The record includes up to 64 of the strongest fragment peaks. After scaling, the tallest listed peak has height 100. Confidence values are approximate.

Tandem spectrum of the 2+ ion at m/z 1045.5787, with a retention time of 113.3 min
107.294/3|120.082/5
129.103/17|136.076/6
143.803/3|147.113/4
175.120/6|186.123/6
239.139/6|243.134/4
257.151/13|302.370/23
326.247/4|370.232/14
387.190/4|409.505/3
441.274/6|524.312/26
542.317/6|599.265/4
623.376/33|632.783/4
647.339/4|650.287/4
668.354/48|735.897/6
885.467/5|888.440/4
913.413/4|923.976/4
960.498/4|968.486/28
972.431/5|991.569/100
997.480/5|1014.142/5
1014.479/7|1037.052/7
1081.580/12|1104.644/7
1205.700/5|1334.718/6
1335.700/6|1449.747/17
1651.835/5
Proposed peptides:
- [+42.0106]-TLLATVDETIPLLPASTHR - 0.99
Modified residues: acetylation on the N-terminus; Elemental formula: C93H156N24O30; Precursor mass error: +0.4 ppm; Share of listed intensity explained: 70%; Neutral mass: 2089.143 Da; Order not fixed by the main ion series: T1-L2, P11-L13, P14-H18
Peaks accounted for: 175.120 [y1] | 668.354 [y6] | 991.569 [y9] | 1104.644 [y10] | 1205.700 [y11] | 1334.718 [y12] | 1449.747 [y13] | 257.151 [b2] | 370.232 [b3] | 441.274 [b4] | 542.317 [b5] | 885.467 [b8] | 239.139 [b2-H2O] | 524.312 [b5-H2O] | 623.376 [b6-H2O] | 968.486 [b9-H2O] | 1081.580 [b10-H2O] | 1037.052 [p-NH3++] | 387.190 [internal ATVD]

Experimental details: organism=Homo sapiens. The proteins were cleaved with trypsin. Fragmentation mode: HCD.